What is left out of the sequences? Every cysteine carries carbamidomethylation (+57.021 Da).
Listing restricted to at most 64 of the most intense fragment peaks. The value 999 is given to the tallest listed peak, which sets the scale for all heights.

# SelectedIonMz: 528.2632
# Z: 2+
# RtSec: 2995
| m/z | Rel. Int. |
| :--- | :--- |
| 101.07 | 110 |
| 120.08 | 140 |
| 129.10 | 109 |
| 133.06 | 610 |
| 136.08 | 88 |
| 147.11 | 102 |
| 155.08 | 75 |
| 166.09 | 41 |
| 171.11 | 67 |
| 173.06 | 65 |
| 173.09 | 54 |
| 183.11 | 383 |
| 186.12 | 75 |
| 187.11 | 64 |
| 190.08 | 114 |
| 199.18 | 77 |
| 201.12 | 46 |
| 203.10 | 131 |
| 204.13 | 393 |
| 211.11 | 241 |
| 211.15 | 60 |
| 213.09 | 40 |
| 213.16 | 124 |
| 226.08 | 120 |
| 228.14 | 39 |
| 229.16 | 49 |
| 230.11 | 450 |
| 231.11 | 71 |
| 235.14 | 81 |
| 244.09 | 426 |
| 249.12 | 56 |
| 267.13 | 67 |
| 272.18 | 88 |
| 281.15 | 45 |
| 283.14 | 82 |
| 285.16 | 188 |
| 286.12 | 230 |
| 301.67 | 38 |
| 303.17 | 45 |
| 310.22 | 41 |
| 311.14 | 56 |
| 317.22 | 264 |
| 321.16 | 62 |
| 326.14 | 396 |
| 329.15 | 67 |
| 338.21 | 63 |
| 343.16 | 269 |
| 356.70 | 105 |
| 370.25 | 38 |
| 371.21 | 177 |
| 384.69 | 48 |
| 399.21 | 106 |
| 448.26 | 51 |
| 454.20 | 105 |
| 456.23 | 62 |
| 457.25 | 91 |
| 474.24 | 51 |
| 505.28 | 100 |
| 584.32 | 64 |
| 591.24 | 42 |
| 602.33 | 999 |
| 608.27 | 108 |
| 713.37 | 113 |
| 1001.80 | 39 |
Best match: [Gln->pyro-Glu]-QVDQPGMIGK, secure
PTMs: cyclisation to pyroglutamate on the N-terminus | Calculated mass: 1054.5117 Da | Error: +0.1 ppm | Share of listed intensity explained: 48% | Cleavages seen: 8 of 9 | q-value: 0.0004 | From protein: D-3-phosphoglycerate dehydrogenase (AXG93_1333s1150, A0A176WQX5) | Organism: Marchantia polymorpha
Labelled peaks: {"101.07": "immonium Q", "129.10": "y1-18", "147.11": "y1", "183.11": "a2", "186.12": "y2-18", "187.11": "y2-17", "204.13": "y2", "211.11": "b2", "286.12": "internal-PGM", "301.67": "y6^2", "317.22": "y3", "326.14": "b3", "343.16": "internal-VDQ", "448.26": "y4", "454.20": "b4", "456.23": "internal-PGMIG", "505.28": "y5", "591.24": "b6-17", "602.33": "y6", "608.27": "b6", "713.37": "y7-17"}

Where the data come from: organism=Marchantia polymorpha. Protein digestion was performed with trypsin. The instrument in this experiment was Q Exactive; ions were fragmented by HCD.